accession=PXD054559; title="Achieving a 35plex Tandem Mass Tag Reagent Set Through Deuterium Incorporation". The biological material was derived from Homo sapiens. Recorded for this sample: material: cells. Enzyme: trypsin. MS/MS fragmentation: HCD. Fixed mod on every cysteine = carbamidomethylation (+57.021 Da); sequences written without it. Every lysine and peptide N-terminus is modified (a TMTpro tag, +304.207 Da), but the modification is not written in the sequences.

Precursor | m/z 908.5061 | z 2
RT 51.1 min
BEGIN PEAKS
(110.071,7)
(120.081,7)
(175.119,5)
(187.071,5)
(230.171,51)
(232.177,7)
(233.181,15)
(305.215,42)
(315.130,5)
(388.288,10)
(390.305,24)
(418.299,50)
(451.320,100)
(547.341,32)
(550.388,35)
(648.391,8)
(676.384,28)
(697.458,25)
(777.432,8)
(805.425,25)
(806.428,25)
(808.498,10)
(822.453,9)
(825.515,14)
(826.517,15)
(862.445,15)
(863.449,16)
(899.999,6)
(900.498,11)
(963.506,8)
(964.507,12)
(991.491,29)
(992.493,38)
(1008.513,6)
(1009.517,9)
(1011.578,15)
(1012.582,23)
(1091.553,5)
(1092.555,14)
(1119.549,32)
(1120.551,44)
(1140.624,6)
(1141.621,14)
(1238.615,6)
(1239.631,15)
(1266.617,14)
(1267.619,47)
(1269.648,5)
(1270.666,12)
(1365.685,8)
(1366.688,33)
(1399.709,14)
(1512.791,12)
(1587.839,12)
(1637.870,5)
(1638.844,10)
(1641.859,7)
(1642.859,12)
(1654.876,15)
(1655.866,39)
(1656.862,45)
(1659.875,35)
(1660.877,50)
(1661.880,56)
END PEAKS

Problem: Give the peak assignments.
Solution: imm. F 120.081, cleaved tag 305.215, int GEQ 315.130, a1 390.305, b1 418.299, y1 451.320, b2 547.341, y2 550.388, a3 648.391, b3 676.384, y3 697.458, a4 777.432, b4 805.425, b4 13C 806.428, y4 825.515, b5 862.445, b5 13C 863.449, b6 991.491, y6 1011.578, a7 1091.553, b7 1119.549, y7 1140.624, a8 1238.615, b8 1266.617, b9 1365.685

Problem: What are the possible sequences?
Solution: LEEEGEQFVK, firm

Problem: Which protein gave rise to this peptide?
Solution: Sterol carrier protein 2 (SCP2, P22307), residues 444 to 453.